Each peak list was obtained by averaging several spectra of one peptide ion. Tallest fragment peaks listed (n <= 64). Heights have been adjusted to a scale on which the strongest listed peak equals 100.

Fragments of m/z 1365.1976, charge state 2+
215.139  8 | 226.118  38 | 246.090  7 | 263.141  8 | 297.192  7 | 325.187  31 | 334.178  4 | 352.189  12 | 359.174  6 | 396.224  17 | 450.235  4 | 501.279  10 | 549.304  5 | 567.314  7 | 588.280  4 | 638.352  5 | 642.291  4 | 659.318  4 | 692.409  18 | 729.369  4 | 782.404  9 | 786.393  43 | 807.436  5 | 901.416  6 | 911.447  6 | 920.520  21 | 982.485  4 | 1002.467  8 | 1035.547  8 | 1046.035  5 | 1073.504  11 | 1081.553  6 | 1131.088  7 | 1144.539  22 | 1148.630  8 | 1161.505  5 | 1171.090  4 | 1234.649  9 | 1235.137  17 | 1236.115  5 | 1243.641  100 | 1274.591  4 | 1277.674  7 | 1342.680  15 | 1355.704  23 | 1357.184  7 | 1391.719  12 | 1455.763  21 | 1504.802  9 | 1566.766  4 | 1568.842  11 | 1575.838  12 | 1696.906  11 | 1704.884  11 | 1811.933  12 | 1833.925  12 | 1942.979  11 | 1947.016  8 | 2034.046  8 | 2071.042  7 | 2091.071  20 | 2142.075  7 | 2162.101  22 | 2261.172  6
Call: EIPQ(+0.98)VAGSLEEALNELDLDREFLK (very high)
Mods: deamidation on Q4
Theoretical neutral mass: 2728.3807 Da
Bond coverage: 16 of 23
Taxon: Escherichia coli
Residues whose order the peaks leave open: E1-Q4, R20-K24
Annotated peaks: 692.409 = y5, 807.436 = y6, 920.520 = y7, 1035.547 = y8, 1148.630 = y9, 1277.674 = y10, 1391.719 = y11, 1504.802 = y12, 1575.838 = y13, 1704.884 = y14, 1833.925 = y15, 1947.016 = y16, 2034.046 = y17, 2091.071 = y18, 1046.035 = y18^2, 2162.101 = y19, 1081.553 = y19^2, 2261.172 = y20, 1131.088 = y20^2, 1235.137 = y22-H2O^2, 215.139 = a2

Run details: Origin (species): Escherichia coli. The method of fragmentation was HCD.